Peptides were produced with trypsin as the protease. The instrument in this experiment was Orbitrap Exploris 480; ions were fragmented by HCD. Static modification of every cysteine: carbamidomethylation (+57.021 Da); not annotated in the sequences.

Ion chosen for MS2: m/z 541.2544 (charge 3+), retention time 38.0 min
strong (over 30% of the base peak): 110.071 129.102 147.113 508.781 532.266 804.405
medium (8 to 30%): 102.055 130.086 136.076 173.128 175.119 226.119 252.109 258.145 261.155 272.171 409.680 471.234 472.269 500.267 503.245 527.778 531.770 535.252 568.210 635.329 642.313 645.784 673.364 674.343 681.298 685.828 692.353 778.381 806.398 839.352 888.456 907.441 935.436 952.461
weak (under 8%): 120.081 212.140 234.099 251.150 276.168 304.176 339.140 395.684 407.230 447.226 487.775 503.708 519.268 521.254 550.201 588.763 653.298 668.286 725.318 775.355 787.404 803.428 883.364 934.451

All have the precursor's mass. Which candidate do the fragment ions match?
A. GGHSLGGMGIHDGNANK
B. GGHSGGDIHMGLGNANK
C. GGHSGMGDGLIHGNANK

GGHSGGDIHMGLGNANK (B).

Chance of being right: 99%
Assigned peaks:
110.071 → immonium H
129.102 → y1-H2O+
130.086 → y1-NH3+
147.113 → y1+
234.099 → b3-H2O+
251.150 → internal-IH
252.109 → b3+
261.155 → y2+
339.140 → b4+
409.680 → b9++
471.234 → y9++
503.708 → b11++
519.268 → y10-NH3++
527.778 → y10++
535.252 → precursor-H2O+++
550.201 → b7-H2O+
568.210 → b7+
588.763 → b13++
642.313 → y13++
645.784 → b14++
653.298 → a8+
673.364 → y7+
681.298 → b8+
685.828 → y14++
804.405 → y8+
Looks chimeric with: RFPAYGNEK (2+, m/z 541.28): b2+ 304.176, b4+ 472.269, b5+ 635.329, b6+ 692.353, b7+ 806.398, b8+ 935.436